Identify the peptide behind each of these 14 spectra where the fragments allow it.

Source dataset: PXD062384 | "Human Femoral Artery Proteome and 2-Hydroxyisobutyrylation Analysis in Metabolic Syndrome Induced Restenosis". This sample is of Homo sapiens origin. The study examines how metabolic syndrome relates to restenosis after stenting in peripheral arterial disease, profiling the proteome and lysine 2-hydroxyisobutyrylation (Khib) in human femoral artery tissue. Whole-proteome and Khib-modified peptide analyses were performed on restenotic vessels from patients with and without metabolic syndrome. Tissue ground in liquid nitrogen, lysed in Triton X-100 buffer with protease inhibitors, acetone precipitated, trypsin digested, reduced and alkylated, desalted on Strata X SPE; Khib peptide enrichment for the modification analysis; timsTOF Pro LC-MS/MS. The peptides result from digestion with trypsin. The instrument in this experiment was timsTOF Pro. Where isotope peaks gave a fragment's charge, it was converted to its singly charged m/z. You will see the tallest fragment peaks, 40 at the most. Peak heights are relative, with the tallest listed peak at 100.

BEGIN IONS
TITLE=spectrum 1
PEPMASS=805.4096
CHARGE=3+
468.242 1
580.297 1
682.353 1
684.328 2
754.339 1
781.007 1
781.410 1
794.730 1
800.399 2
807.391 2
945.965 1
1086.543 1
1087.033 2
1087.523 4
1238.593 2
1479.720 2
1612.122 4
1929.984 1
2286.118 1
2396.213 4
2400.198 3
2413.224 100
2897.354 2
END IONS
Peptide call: KINESTQNWHQ(+0.98)LENIGNFIK (25%); alternatively KINESTQNWHQLENIGN(+0.98)FIK (10%); alternatively KINESTQNWHQLEN(+0.98)IGNFIK (10%); alternatively none of these (55%)
The doubt is over which residue is modified.
Fragment matches for the leading candidate:
- 468.242: b4-NH3
- 580.297: y10-NH3++
- 684.328: b11++
- 1087.033: y18++
- 1238.593: b10
- 2286.118: y19

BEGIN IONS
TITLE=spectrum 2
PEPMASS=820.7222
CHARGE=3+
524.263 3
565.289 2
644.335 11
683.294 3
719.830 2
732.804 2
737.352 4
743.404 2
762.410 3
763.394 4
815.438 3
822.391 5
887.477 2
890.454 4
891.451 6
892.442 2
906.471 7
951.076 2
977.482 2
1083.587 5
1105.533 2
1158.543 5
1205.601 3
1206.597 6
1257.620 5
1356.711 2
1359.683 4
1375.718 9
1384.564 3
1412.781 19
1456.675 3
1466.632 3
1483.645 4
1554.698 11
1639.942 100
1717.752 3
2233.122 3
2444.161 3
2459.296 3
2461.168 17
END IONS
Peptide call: THIQDN(+0.98)HDGTYTVAYVPDVTGR (45%); alternatively THIQ(+0.98)DNHDGTYTVAYVPDVTGR (15%); alternatively none of these (40%)
The doubt is over which residue is modified.
Fragment matches for the leading candidate:
- 644.335: y6
- 743.404: y7
- 906.471: y8
- 1384.564: b12
- 1466.632: b13-NH3
- 1483.645: b13
- 1554.698: b14
- 1717.752: b15

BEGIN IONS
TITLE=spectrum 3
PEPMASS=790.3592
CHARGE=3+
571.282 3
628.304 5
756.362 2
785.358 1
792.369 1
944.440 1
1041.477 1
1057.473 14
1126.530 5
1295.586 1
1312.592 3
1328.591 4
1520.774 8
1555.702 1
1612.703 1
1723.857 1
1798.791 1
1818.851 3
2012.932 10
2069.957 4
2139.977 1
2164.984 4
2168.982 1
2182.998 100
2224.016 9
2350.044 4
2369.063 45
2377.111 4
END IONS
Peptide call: GEP(+15.99)GP(+15.99)GGRPGFP(+15.99)GTP(+15.99)GMQGPP(+15.99)GER (15%); alternatively GEP(+15.99)GP(+15.99)GGRP(+15.99)GFP(+15.99)GTPGMQGPP(+15.99)GER (10%); alternatively GEP(+15.99)GPGGRP(+15.99)GFP(+15.99)GTP(+15.99)GMQGPP(+15.99)GER (10%); alternatively none of these (65%)
The doubt is over which residue is modified.
Fragment matches for the leading candidate:
- 571.282: y5
- 628.304: y6
- 756.362: y7
- 944.440: y9
- 1041.477: b11
- 1057.473: y10
- 1295.586: b14-NH3
- 1312.592: b14
- 1328.591: y13
- 1612.703: y16-NH3
- 1798.791: b19
- 2012.932: y20
- 2069.957: y21
- 2164.984: y22-H2O
- 2182.998: y22
- 2369.063: prec

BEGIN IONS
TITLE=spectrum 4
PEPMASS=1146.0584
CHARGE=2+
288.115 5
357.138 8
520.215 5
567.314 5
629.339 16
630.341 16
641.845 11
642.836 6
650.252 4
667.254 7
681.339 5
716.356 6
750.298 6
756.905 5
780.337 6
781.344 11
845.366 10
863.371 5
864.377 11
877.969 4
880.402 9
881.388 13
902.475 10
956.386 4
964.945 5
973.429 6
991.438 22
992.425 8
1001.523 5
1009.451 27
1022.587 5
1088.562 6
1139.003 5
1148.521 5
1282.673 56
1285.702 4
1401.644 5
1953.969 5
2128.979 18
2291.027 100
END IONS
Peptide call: SEASYELTQPPSVSVSPGQTAR (90%)
Fragment matches:
- 288.115: b3
- 357.138: b4-H2O
- 567.314: int. PPSVSV
- 629.339: y6
- 641.845: y13++
- 667.254: b6
- 716.356: y7
- 780.337: b7
- 863.371: b8-H2O
- 881.388: b8
- 902.475: y9
- 991.438: b9-H2O
- 992.425: b9-NH3
- 1001.523: y10
- 1009.451: b9
- 1088.562: y11
- 1282.673: y13

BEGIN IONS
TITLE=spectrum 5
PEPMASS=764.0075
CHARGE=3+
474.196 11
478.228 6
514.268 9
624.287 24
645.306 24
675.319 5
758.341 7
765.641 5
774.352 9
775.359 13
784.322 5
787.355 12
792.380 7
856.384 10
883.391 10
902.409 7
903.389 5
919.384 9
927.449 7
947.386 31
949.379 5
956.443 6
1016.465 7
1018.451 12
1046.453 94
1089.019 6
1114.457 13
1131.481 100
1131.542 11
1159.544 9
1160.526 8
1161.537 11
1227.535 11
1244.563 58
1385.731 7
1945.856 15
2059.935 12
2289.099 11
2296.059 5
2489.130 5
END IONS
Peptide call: SWHNVYC(+57.02)VIN(+0.98)NQEMGFYK (70%); alternatively SWHNVYC(+57.02)VINN(+0.98)QEMGFYK (20%)
The doubt is over which residue is modified.
Fragment matches for the leading candidate:
- 474.196: b7++
- 514.268: y4
- 624.287: b5
- 645.306: y5
- 774.352: y6
- 787.355: b6
- 902.409: y7
- 919.384: a7
- 947.386: b7
- 1046.453: b8
- 1114.457: y9-NH3
- 1131.481: y9
- 1131.542: a9
- 1159.544: b9
- 1227.535: y10-NH3
- 1244.563: y10

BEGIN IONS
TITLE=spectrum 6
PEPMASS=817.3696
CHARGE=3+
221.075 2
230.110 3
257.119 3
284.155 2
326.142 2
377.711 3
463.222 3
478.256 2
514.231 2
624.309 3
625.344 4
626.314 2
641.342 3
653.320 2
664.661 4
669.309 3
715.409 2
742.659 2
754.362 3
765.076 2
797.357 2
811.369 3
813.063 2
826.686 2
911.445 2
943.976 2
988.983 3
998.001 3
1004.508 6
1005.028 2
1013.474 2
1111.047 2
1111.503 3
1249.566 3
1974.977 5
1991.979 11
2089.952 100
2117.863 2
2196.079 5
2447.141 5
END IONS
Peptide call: GTAMPGEEVLESS(+79.97)QEALHVTER (30%); alternatively GTAMPGEEVLES(+79.97)SQEALHVTER (5%); alternatively none of these (65%)
The doubt is over which residue is modified.
Fragment matches for the leading candidate:
- 230.110: b3
- 377.711: y6++
- 624.309: y5-NH3
- 641.342: y5
- 811.369: prec-H2O+++
- 1249.566: y10
- 1991.979: y18-H3PO4
- 2089.952: y18

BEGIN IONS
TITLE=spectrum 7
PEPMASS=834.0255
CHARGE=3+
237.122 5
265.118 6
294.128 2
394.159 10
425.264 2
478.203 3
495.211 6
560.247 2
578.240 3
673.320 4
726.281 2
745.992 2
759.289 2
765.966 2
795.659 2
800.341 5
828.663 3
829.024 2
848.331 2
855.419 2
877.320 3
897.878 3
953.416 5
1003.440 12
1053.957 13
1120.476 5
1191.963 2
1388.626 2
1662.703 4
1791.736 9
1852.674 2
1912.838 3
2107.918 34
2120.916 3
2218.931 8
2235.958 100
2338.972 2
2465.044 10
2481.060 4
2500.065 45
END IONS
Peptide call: TYETT(-18.01)LEKC(+57.02)C(+57.02)AAADPHEC(+57.02)YAK (35%); alternatively none of these (65%)
Fragment matches:
- 237.122: a2
- 265.118: b2
- 394.159: b3
- 495.211: b4
- 578.240: b5
- 673.320: b6-H2O
- 745.992: y19+++
- 800.341: y20+++
- 953.416: y16-NH3++
- 1003.440: y17++
- 1053.957: y18++
- 1662.703: y14-H2O
- 1791.736: y15-H2O
- 2218.931: y19-NH3
- 2235.958: y19
- 2500.065: prec

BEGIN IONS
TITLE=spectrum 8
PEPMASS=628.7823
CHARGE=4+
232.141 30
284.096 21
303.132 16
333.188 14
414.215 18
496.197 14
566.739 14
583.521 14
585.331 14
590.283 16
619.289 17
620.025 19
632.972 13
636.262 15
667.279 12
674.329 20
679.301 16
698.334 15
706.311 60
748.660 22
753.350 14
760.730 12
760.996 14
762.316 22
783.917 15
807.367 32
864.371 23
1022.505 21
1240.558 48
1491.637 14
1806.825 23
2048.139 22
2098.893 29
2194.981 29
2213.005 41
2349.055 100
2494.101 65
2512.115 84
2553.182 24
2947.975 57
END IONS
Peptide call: YHLVDKEHDSAEGSHTSGQSN(+0.98)GR (85%); alternatively none of these (15%)
Fragment matches:
- 232.141: y2
- 414.215: b3
- 619.289: y6
- 636.262: y13-NH3++
- 667.279: y19+++
- 679.301: y14-H2O++
- 706.311: y7
- 760.996: b21+++
- 807.367: y8
- 1022.505: b8
- 1806.825: b16
- 2098.893: y20
- 2194.981: y21-NH3
- 2349.055: y22
- 2512.115: prec

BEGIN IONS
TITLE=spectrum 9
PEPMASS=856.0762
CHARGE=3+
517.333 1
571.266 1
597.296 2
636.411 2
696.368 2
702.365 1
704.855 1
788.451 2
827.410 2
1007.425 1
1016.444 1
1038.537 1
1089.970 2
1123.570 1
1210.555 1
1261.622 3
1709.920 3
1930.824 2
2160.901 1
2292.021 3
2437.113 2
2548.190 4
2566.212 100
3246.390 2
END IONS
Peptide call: RPEVDVMC(+57.02)TAFHDNEETFLKK (90%)
Fragment matches:
- 571.266: b10-H2O++
- 597.296: b5
- 636.411: y5
- 696.368: b6
- 827.410: b7
- 1007.425: b17-H2O++
- 1016.444: b17++
- 1089.970: b18++
- 1123.570: y9
- 1210.555: b20++
- 1930.824: b16
- 2160.901: b18-H2O
- 2292.021: b19
- 2566.212: prec

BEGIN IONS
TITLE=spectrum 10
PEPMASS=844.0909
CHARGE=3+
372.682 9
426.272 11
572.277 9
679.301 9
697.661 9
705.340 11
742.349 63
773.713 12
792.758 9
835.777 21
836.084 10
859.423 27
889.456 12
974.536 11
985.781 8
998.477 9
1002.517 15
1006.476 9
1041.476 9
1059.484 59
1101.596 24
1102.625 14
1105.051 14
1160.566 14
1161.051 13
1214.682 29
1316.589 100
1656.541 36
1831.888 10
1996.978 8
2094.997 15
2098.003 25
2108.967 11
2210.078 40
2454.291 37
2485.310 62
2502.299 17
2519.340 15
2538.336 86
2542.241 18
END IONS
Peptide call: IVPLP(+15.99)GPPGAEGLP(+15.99)GSP(+15.99)GFP(+15.99)GPQGDR (15%); alternatively IVPLPGPP(+15.99)GAEGLP(+15.99)GSP(+15.99)GFP(+15.99)GPQGDR (15%); alternatively none of these (70%)
The doubt is over which residue is modified.
Fragment matches for the leading candidate:
- 572.277: y5
- 742.349: y7
- 1041.476: y10-H2O
- 1059.484: y10
- 1101.596: b12
- 1214.682: b13
- 1316.589: y13

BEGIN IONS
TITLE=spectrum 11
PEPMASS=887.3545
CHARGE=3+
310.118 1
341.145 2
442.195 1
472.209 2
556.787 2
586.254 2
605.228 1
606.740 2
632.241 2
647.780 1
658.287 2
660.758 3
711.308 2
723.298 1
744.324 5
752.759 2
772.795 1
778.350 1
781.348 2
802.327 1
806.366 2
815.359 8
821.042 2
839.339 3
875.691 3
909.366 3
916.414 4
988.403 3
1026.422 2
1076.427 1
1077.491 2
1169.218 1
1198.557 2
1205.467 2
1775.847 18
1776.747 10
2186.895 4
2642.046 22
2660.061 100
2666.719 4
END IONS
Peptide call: EQSEHNVC(+57.02)QDIDEC(+57.02)TAGTHNC(+57.02)R (90%)
Fragment matches:
- 586.254: y4
- 605.228: b10-H2O++
- 660.758: y11++
- 744.324: y6
- 815.359: y7
- 916.414: y8
- 1076.427: y9
- 1205.467: y10
- 2186.895: y18
- 2660.061: prec

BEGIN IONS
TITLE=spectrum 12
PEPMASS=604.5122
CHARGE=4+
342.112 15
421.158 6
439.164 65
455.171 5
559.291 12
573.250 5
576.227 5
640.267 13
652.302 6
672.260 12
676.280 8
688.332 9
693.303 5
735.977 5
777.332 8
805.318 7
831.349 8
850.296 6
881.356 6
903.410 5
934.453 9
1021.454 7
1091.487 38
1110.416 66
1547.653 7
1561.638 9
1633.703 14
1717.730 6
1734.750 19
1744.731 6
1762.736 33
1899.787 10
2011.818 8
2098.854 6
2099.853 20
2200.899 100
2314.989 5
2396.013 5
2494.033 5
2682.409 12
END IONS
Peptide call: TLTSGGHAEHEGKPYC(+57.02)NHPC(+57.02)Y (90%)
Fragment matches:
- 342.112: y2
- 421.158: y3-H2O
- 439.164: y3
- 576.227: y4
- 672.260: int. PYC(+57.02)NH
- 850.296: y6
- 881.356: y14++
- 1110.416: y8
- 1561.638: y12
- 2099.853: y18
- 2200.899: y19

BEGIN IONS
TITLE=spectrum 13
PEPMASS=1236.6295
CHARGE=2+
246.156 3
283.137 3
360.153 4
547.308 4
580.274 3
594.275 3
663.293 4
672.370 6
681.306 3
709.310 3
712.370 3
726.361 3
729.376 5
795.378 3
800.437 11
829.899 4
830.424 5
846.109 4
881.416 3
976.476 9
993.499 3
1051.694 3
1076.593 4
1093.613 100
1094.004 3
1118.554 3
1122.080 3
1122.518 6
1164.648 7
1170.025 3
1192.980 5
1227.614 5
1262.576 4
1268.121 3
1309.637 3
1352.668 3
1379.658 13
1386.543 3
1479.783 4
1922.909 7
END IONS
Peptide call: NVSIN(+0.98)TVTYEWAPPVQNQALAR (75%); alternatively N(+0.98)VSINTVTYEWAPPVQNQALAR (10%); alternatively none of these (15%)
The doubt is over which residue is modified.
Fragment matches for the leading candidate:
- 246.156: y2
- 283.137: b3-H2O
- 672.370: y6
- 729.376: b7
- 800.437: y7
- 830.424: b8
- 976.476: b9-NH3
- 993.499: b9
- 1076.593: y10-NH3
- 1093.613: y10
- 1122.518: b10
- 1164.648: y11
- 1227.614: prec-H2O++
- 1379.658: b12
- 1479.783: y13

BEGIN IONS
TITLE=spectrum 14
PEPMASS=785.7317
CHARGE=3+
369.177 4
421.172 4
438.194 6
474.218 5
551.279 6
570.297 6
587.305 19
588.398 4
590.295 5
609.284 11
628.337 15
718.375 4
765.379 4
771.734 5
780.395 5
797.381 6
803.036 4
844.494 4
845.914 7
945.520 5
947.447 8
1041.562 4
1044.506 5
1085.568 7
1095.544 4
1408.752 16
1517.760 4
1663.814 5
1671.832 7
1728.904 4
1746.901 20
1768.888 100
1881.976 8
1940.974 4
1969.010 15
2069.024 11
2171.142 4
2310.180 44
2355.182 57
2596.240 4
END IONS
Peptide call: no peptide assigned